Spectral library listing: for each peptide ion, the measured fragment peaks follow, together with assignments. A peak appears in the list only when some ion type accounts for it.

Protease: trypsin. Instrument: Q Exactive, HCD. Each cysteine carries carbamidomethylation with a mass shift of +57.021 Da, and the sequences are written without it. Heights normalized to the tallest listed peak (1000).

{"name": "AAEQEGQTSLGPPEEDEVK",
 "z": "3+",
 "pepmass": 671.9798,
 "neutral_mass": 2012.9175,
 "mz_array": [1112.550, 999.464, 942.443, 902.384, 884.376, 845.388, 815.354, 797.339, 748.332, 714.302, 697.270, 619.296, 600.214, 586.249, 568.231, 529.226, 500.235, 490.252, 471.725, 423.199, 400.181, 272.124, 258.108, 246.181, 240.098, 186.087, 155.082, 147.113, 143.082, 127.087, 115.087, 102.056],
 "intensity_array": [134, 774, 858, 106, 169, 1000, 82, 117, 63, 107, 148, 80, 56, 76, 95, 99, 85, 59, 855, 139, 79, 92, 99, 132, 68, 55, 206, 120, 235, 275, 130, 56],
 "assignment": ["y10+", "y9+", "y8+", "b9+", "b9-H2O+", "y7+", "b8+", "b8-H2O+", "y6+", "b7+", "internal PPEEDE", "y5+", "internal PEEDE", "b6+", "b6-H2O+", "b5+", "y9++", "y4+", "y8++", "y7++", "b4+", "b3+", "internal EQ", "y2+", "internal EQ-H2O", "internal GQ", "internal GP", "y1+", "b2+", "internal GP-CO", "a2+", "imm E"]}
Match probability: 0.99

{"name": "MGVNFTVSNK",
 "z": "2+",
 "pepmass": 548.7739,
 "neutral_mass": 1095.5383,
 "mz_array": [965.505, 809.415, 695.373, 348.190, 261.158, 189.070, 147.113, 130.087, 129.103, 120.081, 104.053],
 "intensity_array": [121, 154, 83, 95, 95, 163, 134, 62, 234, 1000, 127],
 "assignment": ["y9+", "y7+", "y6+", "y3+", "y2+", "b2+", "y1+", "y1-NH3+", "y1-H2O+", "imm F", "imm M"]}
Match probability: 0.99

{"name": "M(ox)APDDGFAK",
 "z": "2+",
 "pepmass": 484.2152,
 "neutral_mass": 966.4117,
 "mz_array": [749.347, 652.293, 537.267, 452.215, 422.239, 375.177, 219.081, 218.150, 201.124, 191.085, 155.082, 147.113, 130.087, 129.103, 120.081],
 "intensity_array": [855, 136, 149, 309, 141, 287, 259, 228, 149, 1000, 200, 651, 334, 597, 186],
 "assignment": ["y7+", "y6+", "y5+", "parent-CH4SO++", "y4+", "y7++", "b2+", "y2+", "y2-NH3+", "a2+", "b2-CH4SO+", "y1+", "y1-NH3+", "y1-H2O+", "imm F"]}
Match probability: 0.99

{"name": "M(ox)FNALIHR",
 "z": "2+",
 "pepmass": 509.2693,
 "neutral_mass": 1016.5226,
 "mz_array": [723.430, 609.382, 425.261, 312.179, 295.111, 267.117, 175.119, 120.081, 110.072],
 "intensity_array": [687, 391, 336, 338, 294, 480, 798, 624, 1000],
 "assignment": ["y6+", "y5+", "y3+", "y2+", "b2+", "a2+", "y1+", "imm F", "imm H"]}
Match probability: 0.99